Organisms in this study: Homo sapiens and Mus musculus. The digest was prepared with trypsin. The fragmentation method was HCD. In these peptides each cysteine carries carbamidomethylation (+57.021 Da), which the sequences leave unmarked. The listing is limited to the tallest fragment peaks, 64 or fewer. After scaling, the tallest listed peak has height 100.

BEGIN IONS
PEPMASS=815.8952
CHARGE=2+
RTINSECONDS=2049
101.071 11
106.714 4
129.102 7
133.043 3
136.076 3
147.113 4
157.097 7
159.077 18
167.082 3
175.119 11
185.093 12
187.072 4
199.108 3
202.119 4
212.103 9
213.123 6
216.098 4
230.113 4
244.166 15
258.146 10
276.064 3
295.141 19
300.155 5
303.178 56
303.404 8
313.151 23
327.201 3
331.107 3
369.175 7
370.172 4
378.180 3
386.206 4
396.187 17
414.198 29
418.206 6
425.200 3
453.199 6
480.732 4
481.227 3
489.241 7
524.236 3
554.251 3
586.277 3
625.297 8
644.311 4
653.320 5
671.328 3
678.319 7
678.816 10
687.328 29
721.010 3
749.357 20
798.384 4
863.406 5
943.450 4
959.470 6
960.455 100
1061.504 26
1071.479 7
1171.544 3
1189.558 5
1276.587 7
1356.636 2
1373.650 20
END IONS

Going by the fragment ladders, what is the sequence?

The 2+ precursor at m/z 815.8952 corresponds to a neutral mass of 1629.776 Da.

y ions in order from the C-terminus, measured from water plus a proton (19.018):
y1 175.119: +156.101 = R
y2 303.178: +128.059 = Q
y3 418.206: +115.028 = maybe D
y4 489.241: +71.035 = A
y6 749.357: +260.116 = maybe L/I + M(+15.99), or P + Y; order not shown
y7 863.406: +114.049 = N
y8 960.455: +97.049 = P
y9 1061.504: +101.049 = T
y10 1189.558: +128.054 = Q
y11 1276.587: +87.029 = S
y12 1373.650: +97.063 = P
Gap between the last y ion and the whole peptide (MH+): 257.13 = maybe A + W, or E + K, or R + T; order not shown

Reading from the N-terminal end, the b series starts at a proton (1.007):
b2 159.077: +158.070 = maybe A + S, or G + T; order not shown
b3 258.146: +99.069 = V
b 671.328: +413.182 = an unread stretch

These steps get as far as {158.070}VPSQTPN{260.116}A{115.028}QR, leaving the gaps open.

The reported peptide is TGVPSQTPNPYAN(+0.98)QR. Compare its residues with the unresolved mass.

TG accounts for the 158.070 gap (calc. 158.069).
PY accounts for the 260.116 gap (calc. 260.116).
N(+0.98) accounts for the 115.028 gap (calc. 115.027).
The peptide's calculated mass is 1629.775 Da.

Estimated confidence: very strong, 98%
Peak annotations: 101.07 is Q immonium, 129.10 is internal GV-CO, 136.08 is Y immonium, 157.10 is internal GV, 159.08 is b2, 167.08 is internal PS-H2O, 175.12 is y1, 185.09 is internal PS, 187.07 is internal AN(+0.98), 199.11 is internal TP, 202.12 is internal QT-CO, 212.10 is internal PN, 216.10 is internal SQ, 230.11 is internal QT, 258.15 is b3, 295.14 is internal PSQ-H2O, 303.18 is y2, 313.15 is internal PSQ, 414.20 is internal PSQT, 418.21 is y3, 480.73 is y8++, 489.24 is y4, 586.28 is y10-H2O++, 625.30 is internal PSQTPN, 653.32 is b7-H2O, 671.33 is b7, 678.32 is y12-H2O++, 678.82 is y12-NH3++, 687.33 is y12++, 749.36 is y6, 863.41 is y7, 960.46 is y8, 1061.50 is y9, 1171.54 is y10-H2O, 1189.56 is y10, 1276.59 is y11, 1356.64 is y12-NH3, 1373.65 is y12